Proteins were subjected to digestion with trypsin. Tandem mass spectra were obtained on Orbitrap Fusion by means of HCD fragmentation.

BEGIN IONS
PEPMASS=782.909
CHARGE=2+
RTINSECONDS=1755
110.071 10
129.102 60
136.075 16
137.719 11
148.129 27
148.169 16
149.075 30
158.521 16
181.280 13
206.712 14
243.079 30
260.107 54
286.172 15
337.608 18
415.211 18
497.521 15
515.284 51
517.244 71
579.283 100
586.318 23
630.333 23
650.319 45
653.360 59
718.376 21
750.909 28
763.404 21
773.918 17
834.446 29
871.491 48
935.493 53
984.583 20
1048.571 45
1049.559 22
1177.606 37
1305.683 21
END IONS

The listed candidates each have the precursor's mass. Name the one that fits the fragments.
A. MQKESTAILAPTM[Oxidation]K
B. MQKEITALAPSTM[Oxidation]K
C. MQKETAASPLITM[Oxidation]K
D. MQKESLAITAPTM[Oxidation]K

Answer: B

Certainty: 0.99
Marked peaks: [(129.102, "y1-H2O"), (243.079, "b2-NH3"), (260.107, "b2"), (515.284, "y5-CH4SO"), (517.244, "b4"), (579.283, "y5"), (586.318, "y6-CH4SO"), (630.333, "b5"), (650.319, "y6"), (653.360, "y12²⁺"), (750.909, "precursor-CH4SO²⁺"), (763.404, "y7"), (834.446, "y8"), (871.491, "y9-CH4SO"), (935.493, "y9"), (1048.571, "y10"), (1177.606, "y11")]